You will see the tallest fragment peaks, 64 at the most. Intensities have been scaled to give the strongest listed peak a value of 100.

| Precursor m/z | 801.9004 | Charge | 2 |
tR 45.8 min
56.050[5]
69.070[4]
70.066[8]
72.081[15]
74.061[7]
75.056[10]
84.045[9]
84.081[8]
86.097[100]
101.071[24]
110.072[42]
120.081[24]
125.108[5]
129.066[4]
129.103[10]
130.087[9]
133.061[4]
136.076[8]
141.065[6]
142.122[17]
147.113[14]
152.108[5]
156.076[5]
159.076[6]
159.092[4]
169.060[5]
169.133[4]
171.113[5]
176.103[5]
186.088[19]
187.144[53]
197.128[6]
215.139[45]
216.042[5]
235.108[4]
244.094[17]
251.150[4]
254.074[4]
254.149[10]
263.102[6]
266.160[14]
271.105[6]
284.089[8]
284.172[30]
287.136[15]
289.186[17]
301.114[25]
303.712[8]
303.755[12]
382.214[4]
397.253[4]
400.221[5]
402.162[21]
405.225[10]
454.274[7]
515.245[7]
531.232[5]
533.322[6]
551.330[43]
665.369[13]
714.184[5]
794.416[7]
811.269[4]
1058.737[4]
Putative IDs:
1) ITGQDFFENPGLHK | 0.99
PTMs: none
Share of listed intensity explained: 78%
Cleavages seen: 10 of 13
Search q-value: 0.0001
Order not fixed by the main ion series: I1-T2, G3-Q4
Ion assignments:
| m/z | ion |
|---|---|
| 86.097 | immonium L/I |
| 187.144 | a2 |
| 215.139 | b2 |
| 551.330 | y5 |
| 110.072 | immonium H |
| 284.172 | y2 |
| 301.114 | GQD internal |
| 120.081 | immonium F |
| 101.071 | immonium Q |
| 402.162 | TGQD internal |
| 186.088 | GQ internal |
| 244.094 | QD internal |
| 287.136 | TGQ internal |
| 147.113 | y1 |
| 266.160 | y2-H2O |
| 665.369 | y6 |
| 129.103 | y1-H2O |
| 405.225 | PGLH internal |
| 254.149 | b3-H2O |
| 84.045 | immonium E-H2O |
| 130.087 | y1-NH3 |
| 70.066 | immonium P |
| 84.081 | immonium K-NH3 |
| 74.061 | immonium T |
| 515.245 | b5 |
| 794.416 | y7 |
| 454.274 | y4 |
| 159.076 | TG internal |
| 197.128 | b2-H2O |
| 141.065 | TG-H2O internal |
| 263.102 | DF internal |
| 400.221 | b4 |
| 171.113 | GL internal |
| 397.253 | y3 |
| 235.108 | DF-CO internal |
| 251.150 | LH internal |
| 382.214 | b4-H2O |

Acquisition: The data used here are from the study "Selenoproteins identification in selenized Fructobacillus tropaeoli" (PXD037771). Species sampled: Fructobacillus tropaeoli. Protease used: trypsin. Instrument: Q Exactive HF; fragmentation: HCD.